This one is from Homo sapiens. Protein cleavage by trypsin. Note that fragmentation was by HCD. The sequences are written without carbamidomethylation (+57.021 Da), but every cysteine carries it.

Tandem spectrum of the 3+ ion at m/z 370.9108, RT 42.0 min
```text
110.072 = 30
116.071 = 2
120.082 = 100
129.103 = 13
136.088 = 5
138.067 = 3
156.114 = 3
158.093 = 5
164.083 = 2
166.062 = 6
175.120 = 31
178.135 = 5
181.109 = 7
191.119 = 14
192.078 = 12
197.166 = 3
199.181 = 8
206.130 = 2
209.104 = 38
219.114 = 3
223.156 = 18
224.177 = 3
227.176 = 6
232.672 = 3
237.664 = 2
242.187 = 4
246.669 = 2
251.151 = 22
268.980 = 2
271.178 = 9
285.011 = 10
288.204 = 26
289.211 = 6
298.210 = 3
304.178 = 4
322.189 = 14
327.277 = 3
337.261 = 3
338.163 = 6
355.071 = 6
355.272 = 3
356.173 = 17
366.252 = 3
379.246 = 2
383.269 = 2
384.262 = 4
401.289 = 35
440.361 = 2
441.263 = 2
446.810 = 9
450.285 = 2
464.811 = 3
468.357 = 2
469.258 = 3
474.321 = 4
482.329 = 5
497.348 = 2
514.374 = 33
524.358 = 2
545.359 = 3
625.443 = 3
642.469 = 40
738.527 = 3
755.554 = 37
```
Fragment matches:
y1 +R	175.120
y2 +L	288.204
y3 +L	401.289
y4 +L	514.374
y5 +K	642.469
y6 +L	755.554
y7++ +H	446.810
y7+++	298.210
y8++ +A	482.329
b2 +FA	219.114
b3 +H	356.173
b4 +L	469.258
y1-NH3	158.093
y2-NH3	271.178
y3-NH3	384.262
y4-NH3	497.348
y5-NH3	625.443
y6-NH3	738.527
b3-H2O	338.163
a2	191.119
a4	441.263
int. AH-CO	181.109
int. LL-CO	199.181
int. AH	209.104
int. HL-CO	223.156
int. LL	227.176
int. LK	242.187
int. HL	251.151
int. AHL	322.189
int. LKL	355.272
int. HLK	379.246
int. AHLK	450.285
int. LKLL	468.357
immonium H	110.072
immonium F	120.082
Sequence: FAHLKLLLR [very high, 99%]
Modified residues: none
Theoretical neutral mass: 1109.7073 Da
Share of listed intensity explained: 83%
Backbone bonds with an ion: 8 of 8
From protein: TBC1 domain family member 25 (TBC1D25, Q3MII6)
Measured neutral mass: 1109.711 Da